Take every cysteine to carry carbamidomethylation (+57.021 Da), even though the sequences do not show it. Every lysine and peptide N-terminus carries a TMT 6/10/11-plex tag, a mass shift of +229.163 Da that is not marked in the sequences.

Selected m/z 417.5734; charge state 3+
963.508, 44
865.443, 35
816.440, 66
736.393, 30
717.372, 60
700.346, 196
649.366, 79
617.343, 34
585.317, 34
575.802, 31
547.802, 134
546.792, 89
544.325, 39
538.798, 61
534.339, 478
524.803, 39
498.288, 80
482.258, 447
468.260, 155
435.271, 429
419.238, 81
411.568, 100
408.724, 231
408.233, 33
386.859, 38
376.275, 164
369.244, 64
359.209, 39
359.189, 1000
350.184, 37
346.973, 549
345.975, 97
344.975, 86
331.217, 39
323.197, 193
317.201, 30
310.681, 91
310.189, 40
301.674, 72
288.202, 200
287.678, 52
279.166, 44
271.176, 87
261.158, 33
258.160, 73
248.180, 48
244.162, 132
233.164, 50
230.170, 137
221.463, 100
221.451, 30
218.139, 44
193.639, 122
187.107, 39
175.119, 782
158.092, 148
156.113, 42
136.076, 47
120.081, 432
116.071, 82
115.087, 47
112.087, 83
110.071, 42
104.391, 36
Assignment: RESDVFLR (almost certain, 99%)
Modifications: only the fixed ones; Calculated mass: 1249.6982 Da; Error: +0.2 ppm; Backbone bonds with an ion: 7 of 7; Organism: Oceanidesulfovibrio marinus; Order not shown by the fragments: none
Peak identities:
963.508, 44 [b6]
865.443, 35 [y7]
816.440, 66 [b5]
736.393, 30 [y6]
717.372, 60 [b4]
700.346, 196 [b4-NH3]
649.366, 79 [y5]
617.343, 34 [n/a]
585.317, 34 [b3-NH3]
575.802, 31 [n/a]
547.802, 134 [n/a]
546.792, 89 [n/a]
544.325, 39 [n/a]
538.798, 61 [b7++]
534.339, 478 [y4]
524.803, 39 [n/a]
498.288, 80 [b2-NH3]
482.258, 447 [b6++]
468.260, 155 [n/a]
435.271, 429 [y3]
419.238, 81 [n/a]
411.568, 100 [p-H2O+++]
408.724, 231 [b5++]
408.233, 33 [n/a]
386.859, 38 [n/a]
376.275, 164 [n/a]
369.244, 64 [n/a]
359.209, 39 [n/a]
359.189, 1000 [b4++]
350.184, 37 [b4-H2O++]
346.973, 549 [n/a]
345.975, 97 [n/a]
344.975, 86 [n/a]
331.217, 39 [n/a]
323.197, 193 [n/a]
317.201, 30 [n/a]
310.681, 91 [n/a]
310.189, 40 [n/a]
301.674, 72 [b3++]
288.202, 200 [y2]
287.678, 52 [n/a]
279.166, 44 [n/a]
271.176, 87 [y2-NH3]
261.158, 33 [internal-FL]
258.160, 73 [b2++]
248.180, 48 [n/a]
244.162, 132 [n/a]
233.164, 50 [internal-FL-CO]
230.170, 137 [cleaved tag]
221.463, 100 [n/a]
221.451, 30 [n/a]
218.139, 44 [y3++]
193.639, 122 [b1++]
187.107, 39 [n/a]
175.119, 782 [y1]
158.092, 148 [y1-NH3]
156.113, 42 [n/a]
136.076, 47 [n/a]
120.081, 432 [F immonium]
116.071, 82 [n/a]
115.087, 47 [n/a]
112.087, 83 [R-NH3 immonium]
110.071, 42 [n/a]
104.391, 36 [n/a]

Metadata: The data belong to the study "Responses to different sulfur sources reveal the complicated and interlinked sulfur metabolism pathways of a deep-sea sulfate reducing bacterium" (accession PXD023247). Taxon: Oceanidesulfovibrio marinus. Protease for the digest: trypsin. MS2 spectra: HCD, acquired on Q Exactive Plus.